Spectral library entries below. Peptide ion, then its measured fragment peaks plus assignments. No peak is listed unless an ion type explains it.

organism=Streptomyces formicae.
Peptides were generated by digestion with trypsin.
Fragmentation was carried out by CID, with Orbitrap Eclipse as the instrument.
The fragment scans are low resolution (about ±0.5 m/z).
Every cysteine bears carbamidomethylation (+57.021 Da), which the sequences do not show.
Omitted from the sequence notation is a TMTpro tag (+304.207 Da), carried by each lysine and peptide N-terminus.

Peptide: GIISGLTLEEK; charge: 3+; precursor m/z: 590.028
- 411.8(9) y4^2+
- 423.3(5) b6^2+
- 451.3(65) y1
- 452.3(11) y1 iso1
- 462.2(7) y5^2+
- 464.8(22) b7-H2O^2+
- 473.8(24) b7^2+
- 475.3(10) b2
- 521.3(100) b8-H2O^2+
- 530.3(18) b8^2+
- 562.4(13) y2-H2O
- 580.3(51) y2
- 594.9(8) b9^2+
- 650.3(6) b10-H2O^2+
- 659.4(31) b10^2+
- 691.3(4) y3-H2O
- 709.4(43) y3
- 710.3(7) y3 iso1
- 822.5(6) y4
- 845.6(16) b6
- 846.5(5) b6 iso1
- 928.6(5) b7-H2O
- 946.6(9) b7
- 1059.6(5) b8
Confidence in the match: confident

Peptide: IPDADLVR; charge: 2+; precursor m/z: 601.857
- 175.1(4) y1
- 387.2(68) y3
- 390.3(15) a1
- 418.3(80) b1
- 573.3(100) y5
- 574.3(9) y5 iso1
- 592.8(7) precursor-H2O^2+
- 630.4(87) b3
- 631.4(4) b3 iso1
- 701.4(2) b4
- 785.5(74) y7
- 786.4(7) y7 iso1
- 816.4(67) b5
- 817.3(4) b5 iso1
- 929.5(14) b6
- 1028.6(14) b7
- 1029.5(2) b7 iso1
Confidence in the match: confident

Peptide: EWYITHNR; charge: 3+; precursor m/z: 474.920
- 213.6(6) y3^2+
- 264.1(16) y4^2+
- 289.1(12) y2
- 320.8(20) y5^2+
- 392.2(16) b3^2+
- 402.1(11) y6^2+
- 426.2(39) y3
- 427.2(6) y3 iso1
- 434.3(20) b1
- 448.8(35) b4^2+
- 468.9(22) precursor-H2O^3+
- 495.2(12) y7^2+
- 499.3(13) b5^2+
- 527.3(100) y4
- 528.3(19) y4 iso1
- 568.0(6) b6^2+
- 620.3(42) b2
- 621.3(8) b2 iso1
- 624.8(5) b7^2+
- 640.3(46) y5
- 641.3(12) y5 iso1
- 783.4(75) b3
- 784.3(22) b3 iso1
- 803.4(4) y6
- 896.5(13) b4
- 897.4(4) b4 iso1
- 997.5(5) b5
Confidence in the match: confident